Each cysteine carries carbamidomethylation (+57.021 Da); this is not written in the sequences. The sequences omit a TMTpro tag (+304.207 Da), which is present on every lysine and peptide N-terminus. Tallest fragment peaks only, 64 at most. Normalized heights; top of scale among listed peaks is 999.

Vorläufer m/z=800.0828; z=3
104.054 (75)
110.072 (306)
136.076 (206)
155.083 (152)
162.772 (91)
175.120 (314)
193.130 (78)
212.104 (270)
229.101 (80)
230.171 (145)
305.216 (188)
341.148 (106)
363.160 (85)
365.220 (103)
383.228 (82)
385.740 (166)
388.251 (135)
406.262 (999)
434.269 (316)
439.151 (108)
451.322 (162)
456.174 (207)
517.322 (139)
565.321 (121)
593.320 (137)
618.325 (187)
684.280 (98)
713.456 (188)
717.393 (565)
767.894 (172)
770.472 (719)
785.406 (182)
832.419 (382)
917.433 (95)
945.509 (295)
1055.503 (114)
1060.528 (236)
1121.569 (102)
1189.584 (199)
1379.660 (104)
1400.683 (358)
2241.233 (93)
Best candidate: TPPLGPMPNEDIDVSNLER 0.99
Modified residues: only the fixed ones
Calculated mass: 2397.2171 Da
Intensity explained: 63%
Backbone bonds with an ion: 11 of 18
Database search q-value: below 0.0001
Source protein: Large ribosomal subunit protein mL38 (Mrpl38, Q8K2M0)
Location: 29-47
Fragment matches:
104.054 (75) imm. M
110.072 (306) ?
136.076 (206) ?
155.083 (152) internal GP
162.772 (91) ?
175.120 (314) y1
193.130 (78) ?
212.104 (270) internal PN
229.101 (80) internal PM
230.171 (145) ?
305.216 (188) intact tag
341.148 (106) internal PNE
363.160 (85) ?
365.220 (103) internal PPLG
383.228 (82) ?
385.740 (166) ?
388.251 (135) ?
406.262 (999) b1
434.269 (316) ?
439.151 (108) ?
451.322 (162) ?
456.174 (207) internal PNED
517.322 (139) ?
565.321 (121) ?
593.320 (137) ?
618.325 (187) y5
684.280 (98) ?
713.456 (188) b4
717.393 (565) y6
767.894 (172) ?
770.472 (719) b5
785.406 (182) ?
832.419 (382) y7
917.433 (95) ?
945.509 (295) y8
1055.503 (114) ?
1060.528 (236) y9
1121.569 (102) ?
1189.584 (199) y10
1379.660 (104) ?
1400.683 (358) y12
2241.233 (93) ?

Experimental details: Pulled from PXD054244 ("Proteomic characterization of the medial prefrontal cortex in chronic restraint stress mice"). The sample was taken from Mus musculus. Conditions of this sample: material: medial prefrontal cortex. Digest: trypsin. Spectra from Orbitrap Fusion Lumos.